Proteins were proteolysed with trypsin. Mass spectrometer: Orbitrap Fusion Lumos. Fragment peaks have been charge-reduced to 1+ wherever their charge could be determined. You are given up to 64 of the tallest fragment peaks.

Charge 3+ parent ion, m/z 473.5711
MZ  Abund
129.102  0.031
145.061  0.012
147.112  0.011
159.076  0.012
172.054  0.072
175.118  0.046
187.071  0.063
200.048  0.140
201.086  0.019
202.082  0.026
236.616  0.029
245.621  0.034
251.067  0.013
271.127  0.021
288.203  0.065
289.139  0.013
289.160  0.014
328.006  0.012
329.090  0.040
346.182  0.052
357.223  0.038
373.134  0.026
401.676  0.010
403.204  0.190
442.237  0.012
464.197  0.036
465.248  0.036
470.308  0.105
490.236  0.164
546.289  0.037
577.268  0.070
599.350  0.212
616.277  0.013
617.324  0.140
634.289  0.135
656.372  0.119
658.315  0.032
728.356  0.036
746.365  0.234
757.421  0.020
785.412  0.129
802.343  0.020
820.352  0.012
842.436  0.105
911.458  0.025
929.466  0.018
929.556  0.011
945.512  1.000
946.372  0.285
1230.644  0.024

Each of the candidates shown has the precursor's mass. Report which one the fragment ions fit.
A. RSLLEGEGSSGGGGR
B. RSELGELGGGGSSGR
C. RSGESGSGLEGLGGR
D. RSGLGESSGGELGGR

Candidate A, RSLLEGEGSSGGGGR.

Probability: 0.99
Annotation: y1 (175.12), int SGG (202.08), y6-H2O(2+) (236.62), y6(2+) (245.62), y7(2+) (289.14), y3 (289.16), y4 (346.18), b3 (357.22), int EGEG (373.13), y10-H2O(2+) (401.68), y5 (403.20), b4 (470.31), y6 (490.24), y7 (577.27), b5 (599.35), y8-H2O (616.28), y8 (634.29), b6 (656.37), a7 (757.42), b7 (785.41), y10-H2O (802.34), y10 (820.35), b8 (842.44), b9-H2O (911.46), b9 (929.47)